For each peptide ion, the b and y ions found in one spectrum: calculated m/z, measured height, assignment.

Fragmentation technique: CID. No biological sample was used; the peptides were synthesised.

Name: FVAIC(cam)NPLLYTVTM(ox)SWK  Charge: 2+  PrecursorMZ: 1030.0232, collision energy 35
```
318.181   6 <b3>
333.192   3 <y2>
420.224   7 <y3>
431.265   9 <b4>
516.247   1 <y8++>
567.260   11 <y4>
591.296   7 <b5>
668.307   35 <y5>
705.339   12 <b6>
734.879   2 <y12++>
767.376   16 <y6>
802.392   6 <b7>
814.894   11 <y13++>
868.423   60 <y7>
871.436   11 <y14++>
906.955   10 <y15++>
915.476   18 <b8>
1028.560   1 <b9>
1144.571   24 <y9>
1191.623   22 <b10>
1257.655   3 <y10>
1292.671   4 <b11>
1354.708   100 <y11>
1391.739   3 <b12>
1468.750   27 <y12>
1492.787   3 <b13>
1628.781   51 <y13>
1639.822   2 <b14>
1726.854   2 <b15>
1741.865   4 <y14>
1812.902   4 <y15>
1912.934   7 <b16>
```

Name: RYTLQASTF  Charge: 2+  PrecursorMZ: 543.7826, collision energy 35
```
166.086   29 <y1>
267.134   37 <y2>
320.172   2 <b2>
354.166   19 <y3>
367.203   6 <b6++>
410.719   2 <b7++>
421.219   5 <b3>
425.203   22 <y4>
461.243   66 <b8++>
553.262   7 <y5>
662.362   44 <b5>
666.346   2 <y6>
733.399   41 <b6>
767.393   2 <y7>
820.431   50 <b7>
921.479   100 <b8>
```

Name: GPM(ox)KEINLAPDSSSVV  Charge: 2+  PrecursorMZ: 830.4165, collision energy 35
```
302.117   1 <b3>
304.187   1 <y3>
391.219   1 <y4>
430.212   2 <b4>
450.236   1 <b8++>
478.251   2 <y5>
534.281   1 <b10++>
559.254   2 <b5>
593.278   1 <y6>
635.311   1 <b12++>
672.339   18 <b6>
678.827   1 <b13++>
679.862   2 <y13++>
690.330   97 <y7>
722.343   7 <b14++>
753.379   4 <y14++>
761.368   67 <y8>
771.877   32 <b15++>
786.381   9 <b7>
801.906   2 <y15++>
874.452   5 <y9>
899.466   65 <b8>
970.503   100 <b9>
988.495   12 <y10>
1067.555   3 <b10>
1101.579   2 <y11>
1182.582   6 <b11>
1230.621   1 <y12>
1269.614   2 <b12>
1356.646   2 <b13>
1358.716   1 <y13>
1443.678   1 <b14>
1505.752   1 <y14>
1542.747   1 <b15>
```

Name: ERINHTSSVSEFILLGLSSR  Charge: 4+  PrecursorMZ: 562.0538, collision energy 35
```
175.095   1 <y3++>
175.119   1 <y1>
200.121   1 <b3++>
217.450   1 <b5+++>
231.637   1 <y4++>
251.133   1 <b6+++>
257.143   1 <b4++>
260.148   2 <y5++>
262.151   11 <y2>
286.151   1 <b2>
309.154   1 <b8+++>
316.690   5 <y6++>
342.177   1 <b9+++>
349.183   20 <y3>
371.188   1 <b10+++>
373.232   6 <y7++>
376.196   1 <b6++>
399.235   1 <b3>
414.202   1 <b11+++>
419.712   1 <b7++>
462.267   19 <y4>
463.225   10 <b12+++>
463.228   10 <b8++>
500.920   27 <b13+++>
503.308   1 <y9++>
512.762   3 <b9++>
513.278   1 <b4>
519.289   99 <y5>
538.614   67 <b14+++>
556.278   3 <b10++>
595.316   49 <b16+++>
611.346   1 <y11++>
616.327   1 <y17+++>
620.799   4 <b11++>
632.373   11 <y6>
633.011   39 <b17+++>
650.337   1 <b5>
662.021   55 <b18+++>
694.334   21 <b12++>
704.396   1 <y13++>
706.055   1 <y19+++>
745.457   5 <y7>
750.876   67 <b13++>
751.385   67 <b6>
798.436   3 <y15++>
807.418   100 <b14++>
838.417   1 <b7>
858.541   1 <y8>
863.960   5 <b15++>
892.471   24 <b16++>
923.987   1 <y17++>
925.449   1 <b8>
949.013   1 <b17++>
980.529   1 <y18++>
1005.609   1 <y9>
1240.592   1 <b11>
```

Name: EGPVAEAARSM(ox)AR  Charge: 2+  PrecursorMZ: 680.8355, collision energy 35
```
246.156   3 <y2>
284.124   1 <b3>
354.185   1 <y6++>
383.193   1 <b4>
389.703   10 <y7++>
393.191   2 <y3>
441.227   1 <b9++>
454.224   3 <y8++>
454.230   3 <b5>
480.223   5 <y4>
489.743   1 <y9++>
539.277   1 <y10++>
558.261   1 <b11++>
583.272   5 <b6>
587.803   3 <y11++>
616.314   100 <y12++>
636.325   7 <y5>
654.309   4 <b7>
707.362   1 <y6>
725.346   2 <b8>
778.399   3 <y7>
881.448   5 <b9>
907.441   1 <y8>
968.480   2 <b10>
978.479   1 <y9>
1077.547   1 <y10>
1115.515   1 <b11>
1186.552   5 <b12>
1231.621   1 <y12>
```

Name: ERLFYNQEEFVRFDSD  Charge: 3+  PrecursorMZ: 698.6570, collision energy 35
```
221.077   8 <y2>
286.151   4 <b2>
320.140   4 <y5++>
336.104   4 <y3>
355.187   6 <b5++>
399.235   4 <b3>
412.208   5 <b6++>
443.209   8 <y7++>
476.238   12 <b7++>
483.172   19 <y4>
507.730   6 <y8++>
540.759   21 <b8++>
546.303   13 <b4>
572.251   3 <y9++>
605.280   39 <b9++>
636.281   11 <y10++>
639.273   58 <y5>
678.815   48 <b10++>
709.367   11 <b5>
728.349   40 <b11++>
738.342   22 <y6>
774.834   5 <y12++>
806.399   75 <b12++>
823.410   12 <b6>
848.368   6 <y13++>
879.934   15 <b13++>
885.410   27 <y7>
937.447   100 <b14++>
951.468   7 <b7>
980.963   56 <b15++>
982.961   6 <y15++>
1014.453   23 <y8>
1080.511   6 <b8>
1143.495   5 <y9>
1209.553   4 <b9>
1271.554   1 <y10>
1356.622   1 <b10>
1385.597   1 <y11>
```

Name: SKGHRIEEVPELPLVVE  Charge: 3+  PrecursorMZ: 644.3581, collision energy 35
```
216.134   1 <b2>
247.129   12 <y2>
273.156   1 <b3>
340.204   1 <b6++>
346.197   1 <y3>
410.215   1 <b4>
459.281   1 <y4>
469.246   1 <b8++>
518.780   4 <b9++>
556.334   6 <y5>
566.316   2 <b5>
567.307   1 <b10++>
669.418   1 <y6>
679.400   1 <b6>
688.370   10 <b12++>
736.896   2 <b13++>
761.430   2 <y13++>
793.438   19 <b14++>
798.461   1 <y7>
808.442   2 <b7>
829.959   2 <y14++>
842.973   100 <b15++>
858.470   2 <y15++>
892.507   89 <b16++>
895.513   2 <y8>
922.517   2 <y16++>
937.485   1 <b8>
994.582   1 <y9>
1036.553   1 <b9>
1123.625   1 <y10>
1133.606   1 <b10>
1262.649   1 <b11>
1375.733   1 <b12>
```

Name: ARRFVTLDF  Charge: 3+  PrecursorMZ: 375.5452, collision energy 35
```
166.086   13 <y1>
228.146   1 <b2>
266.161   1 <b4++>
281.113   1 <y2>
315.695   1 <b5++>
366.219   4 <b6++>
384.247   1 <b3>
394.197   1 <y3>
422.761   8 <b7++>
449.245   1 <y7++>
480.275   100 <b8++>
495.245   1 <y4>
527.296   1 <y8++>
531.315   1 <b4>
594.313   1 <y5>
630.383   1 <b5>
731.431   1 <b6>
```

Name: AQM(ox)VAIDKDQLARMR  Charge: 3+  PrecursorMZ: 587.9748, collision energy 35
```
175.119   1 <y1>
200.103   5 <b2>
267.152   1 <y4++>
306.159   1 <y2>
323.694   1 <y5++>
347.138   4 <b3>
387.724   14 <y6++>
437.229   1 <b8++>
445.237   1 <y7++>
446.207   3 <b4>
462.261   1 <y3>
509.285   13 <y8++>
517.244   3 <b5>
533.298   1 <y4>
558.771   23 <b10++>
566.798   75 <y9++>
615.313   1 <b11++>
623.340   8 <y10++>
630.328   2 <b6>
646.382   1 <y5>
658.859   28 <y11++>
708.393   53 <y12++>
728.882   2 <b13++>
745.355   2 <b7>
774.440   6 <y6>
781.911   100 <y13++>
794.403   2 <b14++>
873.450   1 <b8>
889.467   1 <y7>
988.477   4 <b9>
1017.562   1 <y8>
1116.535   1 <b10>
1245.673   1 <y10>
1300.657   1 <b12>
```

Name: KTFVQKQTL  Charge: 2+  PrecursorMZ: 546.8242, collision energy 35
```
230.150   20 <b2>
233.150   39 <y2>
245.155   1 <y4++>
361.208   15 <y3>
366.724   4 <b6++>
377.218   11 <b3>
430.753   16 <b7++>
432.253   11 <y7++>
476.287   52 <b4>
481.277   100 <b8++>
482.777   6 <y8++>
489.303   54 <y4>
604.345   43 <b5>
617.362   40 <y5>
716.430   37 <y6>
732.440   100 <b6>
860.499   39 <b7>
863.499   67 <y7>
961.547   2 <b8>
964.546   96 <y8>
```